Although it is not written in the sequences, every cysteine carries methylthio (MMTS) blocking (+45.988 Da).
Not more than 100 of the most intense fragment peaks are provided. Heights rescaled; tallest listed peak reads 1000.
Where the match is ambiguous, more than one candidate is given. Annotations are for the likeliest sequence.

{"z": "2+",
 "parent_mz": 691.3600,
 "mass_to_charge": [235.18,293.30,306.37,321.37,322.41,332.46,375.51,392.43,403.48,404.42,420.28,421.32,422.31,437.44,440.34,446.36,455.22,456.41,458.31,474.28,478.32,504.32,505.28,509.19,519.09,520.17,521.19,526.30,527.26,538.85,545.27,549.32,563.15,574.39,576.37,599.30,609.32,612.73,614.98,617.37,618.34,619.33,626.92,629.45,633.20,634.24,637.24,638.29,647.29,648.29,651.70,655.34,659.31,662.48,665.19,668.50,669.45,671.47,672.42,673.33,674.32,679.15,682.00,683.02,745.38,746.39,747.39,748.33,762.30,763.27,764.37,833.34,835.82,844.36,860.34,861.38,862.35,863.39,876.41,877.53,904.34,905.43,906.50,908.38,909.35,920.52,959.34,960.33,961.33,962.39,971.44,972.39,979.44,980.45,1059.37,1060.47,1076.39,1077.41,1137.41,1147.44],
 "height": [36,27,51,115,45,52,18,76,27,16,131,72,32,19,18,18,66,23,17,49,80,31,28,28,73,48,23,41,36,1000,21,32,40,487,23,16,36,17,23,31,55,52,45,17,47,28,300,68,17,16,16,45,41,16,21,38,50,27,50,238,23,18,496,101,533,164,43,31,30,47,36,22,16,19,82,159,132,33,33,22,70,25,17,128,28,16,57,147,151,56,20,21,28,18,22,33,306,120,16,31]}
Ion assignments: 538.85 -> y10++; 745.38 -> y7+; 682.00 -> parent-H2O++; 574.39 -> y11++; 1076.39 -> y10+; 637.24 -> b6+; 746.39 -> y7+ isotope; 908.38 -> y8+; 1077.41 -> y10+ isotope; 478.32 -> y4+; 904.34 -> b9+; 638.29 -> b6+ isotope; 474.28 -> b5+; 235.18 -> b2+; 876.41 -> a9+; 549.32 -> y5+; 909.35 -> y8+ isotope; 979.44 -> y9+; 905.43 -> b9+ isotope; 833.34 -> b8+; 980.45 -> y9+ isotope
Call: YAAPAYPVAPAYK, 99%
Molecular formula: C68H96N14O17 | Calculated mass: 1380.7078 Da | Error: -1.7 ppm | Bond coverage: 7 of 12 | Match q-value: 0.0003 | Neutral mass: 1380.705 Da | Residues whose order the peaks leave open: Y1-A2, P7-V8, P10-K13

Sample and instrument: In terms of species, the sample is from Bemisia tabaci. Recorded for this sample: material: whole adult insects; medium: cotton seedlings. The digest was prepared with trypsin. MS instrument: LTQ Orbitrap Velos. Fragment masses are of low resolution, good to about 0.5 m/z.